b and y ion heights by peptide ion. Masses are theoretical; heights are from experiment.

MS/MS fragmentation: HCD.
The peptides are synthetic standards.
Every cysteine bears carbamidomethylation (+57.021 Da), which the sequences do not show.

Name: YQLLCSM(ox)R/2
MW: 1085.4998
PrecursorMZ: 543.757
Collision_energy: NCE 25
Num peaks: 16
175.119 16 y1
285.112 7 y4²⁺
292.129 779 b2
322.154 13 y2
341.654 18 y5²⁺
398.196 29 y6²⁺
405.213 239 b3
409.186 81 y3
462.225 66 y7²⁺
518.297 39 b4
569.217 309 y4
678.328 9 b5
682.301 448 y5
765.360 2 b6
795.385 999 y6
923.444 39 y7

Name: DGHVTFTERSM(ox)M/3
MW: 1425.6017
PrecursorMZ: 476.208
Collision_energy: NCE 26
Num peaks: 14
150.058 474 y1
310.115 143 b3
379.677 116 b7²⁺
384.126 49 y3
385.662 195 y6²⁺
409.183 215 b4
510.231 316 b5
522.249 183 b9²⁺
540.227 212 y4
565.765 464 b10²⁺
639.283 999 b11²⁺
657.299 213 b6
669.269 479 y5
770.317 429 y6

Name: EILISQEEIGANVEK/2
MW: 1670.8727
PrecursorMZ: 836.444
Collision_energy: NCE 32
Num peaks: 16
147.113 50 y1
243.134 864 b2
276.155 81 y2
356.218 502 b3
375.224 51 y3
469.302 33 b4
489.267 166 y4
560.304 78 y5
617.325 441 y6
730.409 204 y7
859.452 195 y8
988.495 275 y9
1116.553 128 y10
1203.585 999 y11
1316.669 301 y12
1429.753 77 y13

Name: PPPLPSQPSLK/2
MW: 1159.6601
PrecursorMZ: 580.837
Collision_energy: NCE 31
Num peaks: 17
147.113 82 y1
195.113 94 b2
260.197 32 y2
378.716 52 y7²⁺
405.250 50 b4
435.258 17 y8²⁺
444.282 72 y4
483.785 58 y9²⁺
532.311 999 y10²⁺
659.372 11 y6
717.393 33 b7
756.425 222 y7
869.509 23 y8
901.478 17 b9
966.562 216 y9
1014.562 12 b10
1063.615 43 y10

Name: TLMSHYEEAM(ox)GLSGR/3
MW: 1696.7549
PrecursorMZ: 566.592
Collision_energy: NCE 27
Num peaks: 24
175.119 26 y1
215.139 362 b2
232.140 64 y2
318.660 131 y6²⁺
319.172 304 y3
354.179 68 y7²⁺
432.257 104 y4
489.278 749 y5
496.213 57 b8²⁺
531.732 112 b9²⁺
605.249 18 b10²⁺
633.283 225 y11²⁺
636.313 260 y6
676.799 199 y12²⁺
707.350 98 y7
733.818 167 b13²⁺
742.319 999 y13²⁺
798.861 100 y14²⁺
836.393 76 y8
862.376 99 b7
965.436 79 y9
991.419 177 b8
1062.456 206 b9
1128.499 107 y10

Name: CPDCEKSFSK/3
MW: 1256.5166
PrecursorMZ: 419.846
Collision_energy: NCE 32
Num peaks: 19
147.113 620 y1
234.145 930 y2
234.626 20 y4²⁺
258.091 45 b2
298.674 27 y5²⁺
363.195 37 y6²⁺
373.118 320 b3
381.213 213 y3
443.210 348 y7²⁺
468.245 564 y4
500.724 592 y8²⁺
549.250 999 y9²⁺
556.213 17 b9²⁺
596.340 214 y5
662.191 59 b5
725.383 164 y6
790.286 17 b6
885.413 210 y7
1000.440 284 y8

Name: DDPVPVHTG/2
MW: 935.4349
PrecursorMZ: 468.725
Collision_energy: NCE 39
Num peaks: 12
177.087 72 y2
207.111 4 y4²⁺
231.061 198 b2
255.637 76 y5²⁺
314.146 999 y3
328.114 204 b3
353.698 18 y7²⁺
413.214 84 y4
427.182 6 b4
510.267 848 y5
609.336 88 y6
706.388 33 y7

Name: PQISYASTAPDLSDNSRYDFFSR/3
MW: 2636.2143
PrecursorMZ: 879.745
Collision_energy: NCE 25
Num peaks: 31
175.119 16 y1
226.119 999 b2
339.203 469 b3
409.219 16 y3
426.235 155 b4
556.288 102 y4
589.298 80 b5
596.281 83 y9²⁺
653.794 6 y10²⁺
660.335 86 b6
697.310 17 y11²⁺
747.367 32 b7
753.852 161 y12²⁺
811.366 12 y13²⁺
834.378 6 y6
848.415 26 b8
859.892 303 y14²⁺
895.411 182 y15²⁺
902.429 14 b17²⁺
919.452 28 b9
945.935 162 y16²⁺
989.451 405 y17²⁺
1024.969 463 y18²⁺
1041.474 16 b19²⁺
1106.501 276 y19²⁺
1131.532 13 b11
1150.017 648 y20²⁺
1191.554 18 y9
1206.559 572 y21²⁺
1270.588 30 y22²⁺
1506.697 6 y12

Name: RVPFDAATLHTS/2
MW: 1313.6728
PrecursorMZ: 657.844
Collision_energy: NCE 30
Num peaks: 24
106.050 20 y1
207.098 114 y2
256.177 95 b2
343.685 32 b6²⁺
344.156 527 y3
379.203 46 b7²⁺
429.727 142 b8²⁺
457.241 58 y4
486.269 18 b9²⁺
500.298 21 b4
530.259 15 y10²⁺
554.799 996 b10²⁺
558.288 44 y5
605.322 834 b11²⁺
615.325 360 b5
629.325 19 y6
686.362 57 b6
700.362 75 y7
757.399 119 b7
858.447 264 b8
971.531 999 b9
1059.510 27 y10
1108.590 56 b10
1158.579 6 y11

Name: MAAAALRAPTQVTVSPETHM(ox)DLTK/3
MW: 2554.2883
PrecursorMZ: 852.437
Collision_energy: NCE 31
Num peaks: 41
147.113 137 y1
203.085 610 b2
248.160 133 y2
274.122 627 b3
345.159 247 b4
361.245 74 y3
416.196 172 b5
476.271 110 y4
529.280 89 b6
541.792 316 b11²⁺
544.258 511 y9²⁺
587.774 347 y10²⁺
591.327 214 b12²⁺
623.307 159 y5
637.308 42 y11²⁺
641.850 218 b13²⁺
685.381 240 b7
687.832 36 y12²⁺
756.419 290 b8
760.366 134 y6
861.413 185 y7
898.472 33 b18²⁺
900.446 41 y16²⁺
954.519 242 b10
990.456 74 y8
1014.015 60 y18²⁺
1082.578 459 b11
1087.509 999 y9
1106.076 82 y20²⁺
1141.594 111 y21²⁺
1174.541 619 y10
1177.113 122 y22²⁺
1181.646 299 b12
1205.099 37 b23²⁺
1212.631 54 y23²⁺
1273.609 217 y11
1282.694 160 b13
1374.657 237 y12
1381.762 147 b14
1468.794 123 b15
1473.725 49 y13

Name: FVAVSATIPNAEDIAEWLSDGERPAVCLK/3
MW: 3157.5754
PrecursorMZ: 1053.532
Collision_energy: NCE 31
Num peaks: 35
147.113 26 y1
247.144 740 b2
260.197 23 y2
318.181 870 b3
344.197 33 y6²⁺
417.250 136 b4
420.228 152 y3
504.282 54 b5
519.296 20 y4
575.319 34 b6
590.333 15 y5
676.366 36 b7
687.386 143 y6
789.451 16 b8
843.487 105 y7
865.930 26 y15²⁺
922.472 70 y16²⁺
972.530 14 y8
979.986 51 y17²⁺
1029.551 462 y9
1044.507 46 y18²⁺
1080.026 59 y19²⁺
1137.047 37 y20²⁺
1144.578 83 y10
1185.573 999 y21²⁺
1231.610 291 y11
1242.115 90 y22²⁺
1292.639 67 y23²⁺
1328.158 45 y24²⁺
1344.694 207 y12
1371.674 108 y25²⁺
1530.773 168 y13
1659.816 105 y14
1730.853 138 y15
1843.937 33 y16

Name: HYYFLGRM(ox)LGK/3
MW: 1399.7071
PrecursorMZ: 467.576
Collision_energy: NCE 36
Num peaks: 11
147.113 281 y1
204.134 249 y2
301.130 999 b2
464.193 413 b3
469.238 224 b7²⁺
542.755 62 b8²⁺
550.800 39 y9²⁺
611.261 252 b4
677.376 167 y6
790.460 115 y7
937.529 134 y8